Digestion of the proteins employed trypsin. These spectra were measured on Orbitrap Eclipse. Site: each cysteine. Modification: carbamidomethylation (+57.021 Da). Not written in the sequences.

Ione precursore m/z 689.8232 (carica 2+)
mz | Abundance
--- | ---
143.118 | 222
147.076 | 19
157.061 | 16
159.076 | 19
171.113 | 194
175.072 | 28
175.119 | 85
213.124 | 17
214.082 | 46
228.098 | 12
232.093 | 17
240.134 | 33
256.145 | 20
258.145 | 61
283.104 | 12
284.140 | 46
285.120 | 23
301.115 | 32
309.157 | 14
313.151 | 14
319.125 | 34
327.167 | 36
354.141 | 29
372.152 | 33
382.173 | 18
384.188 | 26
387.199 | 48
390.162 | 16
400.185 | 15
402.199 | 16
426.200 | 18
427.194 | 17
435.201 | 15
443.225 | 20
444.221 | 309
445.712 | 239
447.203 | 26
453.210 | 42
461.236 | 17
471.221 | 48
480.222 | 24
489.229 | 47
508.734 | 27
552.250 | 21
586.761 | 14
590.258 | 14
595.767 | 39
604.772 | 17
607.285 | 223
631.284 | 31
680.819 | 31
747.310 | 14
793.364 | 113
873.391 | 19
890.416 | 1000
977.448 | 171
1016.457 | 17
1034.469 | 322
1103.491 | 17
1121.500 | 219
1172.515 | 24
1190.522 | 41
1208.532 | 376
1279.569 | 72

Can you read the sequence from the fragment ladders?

Precursor m/z = 689.8232, charge = 2+, neutral mass = 1377.632 Da.

We read the y series from the C-terminus, starting from water plus a proton (19.018):
y1 175.119: +156.101 = R
y3 387.199: +212.080 = a mass that would fit D + P
y4 444.221: +57.022 = G
y5 607.285: +163.064 = Y
y6 793.364: +186.079 = W
y7 890.416: +97.052 = P
y8 977.448: +87.032 = S
y9 1034.469: +57.021 = G
y10 1121.500: +87.031 = S
y11 1208.532: +87.032 = S
y12 1279.569: +71.037 = A
Mass difference, last y ion to MH+: 99.07 = V

b ions in order from the N-terminus, measured from a proton (1.007):
b2 171.113: +170.106 = a mass that would fit A + V, or G + L/I
b3 258.145: +87.032 = S
b5 402.199: +144.054 = a mass that would fit G + S
b6 489.229: +87.030 = S

These singly charged ions give only part of the sequence: VASSGSPWYG[212.080]R.

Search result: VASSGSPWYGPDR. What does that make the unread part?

- PD: calculated 212.080, observed 212.080
Its calculated mass is 1377.631 Da, and the precursor gives 1377.632.

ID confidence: 0.99
Interpreted peaks: a2 at 143.118 | internal SS-CO at 147.076 | internal SS-H2O at 157.061 | internal AS at 159.076 | b2 at 171.113 | internal SS at 175.072 | y1 at 175.119 | internal SSG-H2O at 214.082 | internal SSG at 232.093 | b3-H2O at 240.134 | internal PW-CO at 256.145 | b3 at 258.145 | internal PW at 284.140 | internal SSGS at 319.125 | b4-H2O at 327.167 | b5-H2O at 384.188 | y3 at 387.199 | b5 at 402.199 | y4-NH3 at 427.194 | y4 at 444.221 | y7 2+ at 445.712 | internal PWY at 447.203 | a6 at 461.236 | b6-H2O at 471.221 | y8-H2O 2+ at 480.222 | b6 at 489.229 | y9-H2O 2+ at 508.734 | y10-H2O 2+ at 552.250 | y5-NH3 at 590.258 | y11-H2O 2+ at 595.767 | y11 2+ at 604.772 | y5 at 607.285 | y12-H2O 2+ at 631.284 | precursor-H2O 2+ at 680.819 | y6 at 793.364 | y7-NH3 at 873.391 | y7 at 890.416 | y8 at 977.448 | y9-H2O at 1016.457 | y9 at 1034.469 | y10-H2O at 1103.491 | y10 at 1121.500 | y11-H2O at 1190.522 | y11 at 1208.532 | y12 at 1279.569